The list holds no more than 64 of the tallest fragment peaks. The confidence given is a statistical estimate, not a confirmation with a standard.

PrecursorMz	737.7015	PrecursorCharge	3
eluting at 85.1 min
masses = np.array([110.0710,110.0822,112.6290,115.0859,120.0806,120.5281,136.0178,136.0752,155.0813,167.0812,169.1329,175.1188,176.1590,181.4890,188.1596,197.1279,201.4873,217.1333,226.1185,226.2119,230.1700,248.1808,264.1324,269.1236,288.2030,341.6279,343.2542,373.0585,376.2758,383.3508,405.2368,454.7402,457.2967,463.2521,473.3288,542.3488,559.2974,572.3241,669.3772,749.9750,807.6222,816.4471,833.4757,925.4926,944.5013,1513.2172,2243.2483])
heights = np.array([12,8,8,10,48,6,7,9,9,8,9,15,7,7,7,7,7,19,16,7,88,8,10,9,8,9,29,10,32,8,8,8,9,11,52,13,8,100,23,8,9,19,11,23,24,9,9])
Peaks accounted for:
572.32	b3
230.17	intact tag
473.33	y2
120.08	immonium F
376.28	y1
343.25	b1
944.50	b6
669.38	b4
925.49	y7-H3PO4
816.45	b5
226.12	QP internal
542.35	y3-H3PO4
463.25	y7-H3PO4++
155.08	PG internal
269.12	PGN internal
457.30	b2
Sequence: (tmt)-LNDPFQPFPGNDS(ph)PK(tmt) [very high]
Modified residues: a TMT 6/10/11-plex tag on the N-terminus, phosphorylation on S13 and a TMT 6/10/11-plex tag on K15
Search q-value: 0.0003
Neutral mass: 2210.083 Da

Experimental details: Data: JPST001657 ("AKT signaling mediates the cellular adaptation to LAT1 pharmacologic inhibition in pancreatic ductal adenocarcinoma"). Sampled organism(s): Homo sapiens. Enzymatic digestion was performed using trypsin. Instrument for these spectra: Q Exactive.